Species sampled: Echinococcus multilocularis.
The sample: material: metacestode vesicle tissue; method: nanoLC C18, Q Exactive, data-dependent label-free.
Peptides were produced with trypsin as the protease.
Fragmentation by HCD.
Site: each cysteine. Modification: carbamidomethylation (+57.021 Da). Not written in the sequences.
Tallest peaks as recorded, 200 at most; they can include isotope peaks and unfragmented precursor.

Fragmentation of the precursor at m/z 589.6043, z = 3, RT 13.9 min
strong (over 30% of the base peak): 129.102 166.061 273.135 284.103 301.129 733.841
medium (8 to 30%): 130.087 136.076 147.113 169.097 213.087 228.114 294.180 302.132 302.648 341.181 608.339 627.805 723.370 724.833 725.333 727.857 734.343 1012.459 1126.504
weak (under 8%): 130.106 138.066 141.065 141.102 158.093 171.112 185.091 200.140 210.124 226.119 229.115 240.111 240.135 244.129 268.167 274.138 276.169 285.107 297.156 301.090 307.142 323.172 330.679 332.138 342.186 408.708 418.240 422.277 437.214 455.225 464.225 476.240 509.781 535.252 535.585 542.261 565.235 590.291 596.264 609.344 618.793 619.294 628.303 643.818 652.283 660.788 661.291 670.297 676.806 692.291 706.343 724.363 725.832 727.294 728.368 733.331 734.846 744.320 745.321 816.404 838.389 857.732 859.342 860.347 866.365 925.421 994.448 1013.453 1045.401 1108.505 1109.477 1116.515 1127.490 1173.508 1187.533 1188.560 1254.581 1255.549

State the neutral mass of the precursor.
The calculation (m/z − 1.00728) × 3 returns 1765.791 Da.

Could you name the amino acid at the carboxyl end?
K, lysine.

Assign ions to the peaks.
- y1 +K, 147.113
- y2 +F, 294.180
- y3 +K, 422.277
- y5 +GE, 608.339
- y6 +N(deam), 723.370
- y7 +D, 838.389
- y8 +S, 925.421
- y9 +S, 1012.459
- y10 +N, 1126.504
- y11 +K, 1254.581
- y11++, 627.805
- y13++ +PD, 733.841
- y14+++ +H, 535.252
- b2 +YH, 301.129
- y1-H2O, 129.102
- y1-NH3, 130.087
- y2-H2O, 276.169
- y6-NH3, 706.343
- y9-H2O, 994.448
- y10-H2O, 1108.505
- y10-NH3, 1109.477
- y11-H2O++, 618.793
- y12-NH3++, 676.806
- y13-H2O++, 724.833
- y13-NH3++, 725.333
- a2, 273.135
- internal PD-CO, 185.091
- internal PD, 213.087
- internal DK, 244.129
- internal PDK, 341.181
- internal PDKN, 455.225
- internal PDKNS, 542.261
- Y immonium, 136.076
- y1-H2O isotope, 130.106
- a2 isotope, 274.138
- b2 isotope, 302.132
- internal PDK isotope, 342.186
- y14+++ isotope, 535.585
- y5 isotope, 609.344
- y11-H2O++ isotope, 619.294
- y11++ isotope, 628.303
- y13-NH3++ isotope, 725.832
- y13++ isotope, 734.343
- y13++ 2nd isotope, 734.846
- y9 isotope, 1013.453

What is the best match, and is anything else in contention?
YHPDKNSSDN(deam)GEKFK
Posterior probability: 98%